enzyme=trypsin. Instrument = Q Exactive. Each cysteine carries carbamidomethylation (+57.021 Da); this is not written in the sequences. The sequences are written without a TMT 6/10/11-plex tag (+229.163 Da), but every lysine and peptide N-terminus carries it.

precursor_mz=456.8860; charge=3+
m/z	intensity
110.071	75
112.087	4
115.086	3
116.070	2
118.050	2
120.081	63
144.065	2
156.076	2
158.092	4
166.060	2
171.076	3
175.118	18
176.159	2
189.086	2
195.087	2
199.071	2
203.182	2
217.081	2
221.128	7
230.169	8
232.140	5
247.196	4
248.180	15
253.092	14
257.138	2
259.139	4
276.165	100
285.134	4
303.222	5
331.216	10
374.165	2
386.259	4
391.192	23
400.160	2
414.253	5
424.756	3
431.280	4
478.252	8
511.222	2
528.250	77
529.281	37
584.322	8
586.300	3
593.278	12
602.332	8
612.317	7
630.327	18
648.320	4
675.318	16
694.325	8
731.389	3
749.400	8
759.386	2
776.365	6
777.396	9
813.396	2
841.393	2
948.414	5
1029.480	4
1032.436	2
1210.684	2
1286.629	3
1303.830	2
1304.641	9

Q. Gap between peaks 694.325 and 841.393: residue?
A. A residue mass of 147.068, that of phenylalanine (F), matches the observed gap of 147.068.

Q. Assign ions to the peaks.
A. 175.118: y1 +R, 276.165: y2 +T, 391.192: y3 +D, 528.250: y4 +H, 675.318: y5 +F, 776.365: y6 +T, 331.216: b1 +T, 478.252: b2 +M[Oxidation], 593.278: b3 +D, 694.325: b4 +T, 841.393: b5 +F, 158.092: y1-NH3, 259.139: y2-NH3, 374.165: y3-NH3, 511.222: y4-NH3, 414.253: b2-CH4SO, 529.281: b3-CH4SO, 630.327: b4-CH4SO, 777.396: b5-CH4SO, 1029.480: b7-CH4SO, 303.222: a1, 813.396: a5, 189.086: int(DT-CO), 199.071: int(DT-H2O), 217.081: int(DT), 253.092: int(HD), 257.138: int(FH-CO), 285.134: int(FH), 400.160: int(FHD), 110.071: imm H, 112.087: imm R-NH3, 120.081: imm F, 230.169: whole tag

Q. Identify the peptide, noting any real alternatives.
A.
- TM[Oxidation]DTFHDTR, probability 99%

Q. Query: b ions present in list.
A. b1, b2, b3, b4 and b5.

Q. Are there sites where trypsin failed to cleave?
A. It has none.

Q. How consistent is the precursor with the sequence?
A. Using the theoretical m/z of 456.8854, one obtains an error of +1.4 ppm.